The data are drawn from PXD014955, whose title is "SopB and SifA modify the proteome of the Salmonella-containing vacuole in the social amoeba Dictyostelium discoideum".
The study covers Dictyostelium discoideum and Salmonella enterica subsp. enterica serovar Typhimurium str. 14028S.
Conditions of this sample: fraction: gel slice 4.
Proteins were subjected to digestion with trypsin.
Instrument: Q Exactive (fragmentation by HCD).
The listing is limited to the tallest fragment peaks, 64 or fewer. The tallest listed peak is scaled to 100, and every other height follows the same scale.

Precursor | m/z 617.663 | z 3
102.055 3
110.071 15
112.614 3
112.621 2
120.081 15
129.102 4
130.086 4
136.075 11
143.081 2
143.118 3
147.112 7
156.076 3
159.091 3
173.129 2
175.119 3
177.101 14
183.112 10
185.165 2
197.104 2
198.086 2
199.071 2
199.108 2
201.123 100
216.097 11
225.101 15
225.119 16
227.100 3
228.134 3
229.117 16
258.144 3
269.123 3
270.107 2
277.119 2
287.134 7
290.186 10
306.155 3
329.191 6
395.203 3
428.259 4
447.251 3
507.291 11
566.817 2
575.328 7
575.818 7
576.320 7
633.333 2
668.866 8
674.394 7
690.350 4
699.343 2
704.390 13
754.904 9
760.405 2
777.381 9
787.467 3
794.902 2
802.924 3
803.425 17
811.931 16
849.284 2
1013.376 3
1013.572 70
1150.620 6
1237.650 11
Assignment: DLNTAVSHPEIVFVGPR, 0.99
Mods: none | Chemical formula: C83H131N23O25 | Calculated monoisotopic mass: 1849.9686 Da | Matched intensity: 72% | Cleavages seen: 13 of 16 | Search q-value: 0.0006 | From protein: Dynamin-like protein A (dlpA, Q55F94) | Organism: Dictyostelium discoideum
Fragment ions:
m/z 175.119: y1 +R
m/z 329.191: y3 +GP
m/z 428.259: y4 +V
m/z 575.328: y5 +F
m/z 674.394: y6 +V
m/z 787.467: y7 +I
m/z 1013.572: y9 +PE
m/z 507.291: y9(2+)
m/z 1150.620: y10 +H
m/z 575.818: y10(2+)
m/z 1237.650: y11 +S
m/z 668.866: y12(2+) +V
m/z 704.390: y13(2+) +A
m/z 754.904: y14(2+) +T
m/z 811.931: y15(2+) +N
m/z 229.117: b2 +DL
m/z 566.817: y10-18(2+)
m/z 802.924: y15-18(2+)
m/z 803.425: y15-17(2+)
m/z 201.123: a2
m/z 198.086: int. NT-18
m/z 199.108: int. PE-28
m/z 216.097: int. NT
m/z 227.100: int. PE
m/z 228.134: int. LN
m/z 258.144: int. AVS
m/z 269.123: int. NTA-18
m/z 287.134: int. NTA
m/z 395.203: int. AVSH
m/z 102.055: immonium E
m/z 110.071: immonium H
m/z 120.081: immonium F
m/z 576.320: y10(2+)+i